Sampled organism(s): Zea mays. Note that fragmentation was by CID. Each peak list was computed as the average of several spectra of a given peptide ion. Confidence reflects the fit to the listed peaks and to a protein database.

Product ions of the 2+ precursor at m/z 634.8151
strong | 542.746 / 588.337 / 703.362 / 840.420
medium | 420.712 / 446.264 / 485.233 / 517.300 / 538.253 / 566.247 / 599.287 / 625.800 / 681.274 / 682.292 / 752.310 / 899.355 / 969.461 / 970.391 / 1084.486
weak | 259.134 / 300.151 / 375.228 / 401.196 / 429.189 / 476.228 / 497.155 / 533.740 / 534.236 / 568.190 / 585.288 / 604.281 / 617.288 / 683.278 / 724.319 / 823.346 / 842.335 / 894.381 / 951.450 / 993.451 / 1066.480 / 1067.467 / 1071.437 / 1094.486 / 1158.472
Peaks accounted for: 375.228 (y3 +VTR), 446.264 (y4 +A), 517.300 (y5 +A), 588.337 (y6 +A), 703.362 (y7 +D), 840.420 (y8 +H), 420.712 (y8²⁺), 969.461 (y9 +E), 485.233 (y9²⁺), 1084.486 (y10 +D), 542.746 (y10²⁺), 599.287 (y11²⁺ +I), 300.151 (b3 +AID), 429.189 (b4 +E), 566.247 (b5 +H), 681.274 (b6 +D), 752.310 (b7 +A), 823.346 (b8 +A), 894.381 (b9 +A), 993.451 (b10 +V), 1094.486 (b11 +T), 259.134 (y2-NH3), 951.450 (y9-H2O), 476.228 (y9-H2O²⁺), 1066.480 (y10-H2O), 1067.467 (y10-NH3), 533.740 (y10-H2O²⁺), 534.236 (y10-NH3²⁺), 401.196 (a4), 538.253 (a5), 724.319 (a7), 625.800 (prec-H2O²⁺), 497.155 (int(DEHD))
Proposed peptides:
#1 AIDEHDAAAVTR, confident
PTMs: none | Calculated monoisotopic mass: 1267.6157 Da | Matched intensity: 85% | Bonds covered: 11 of 11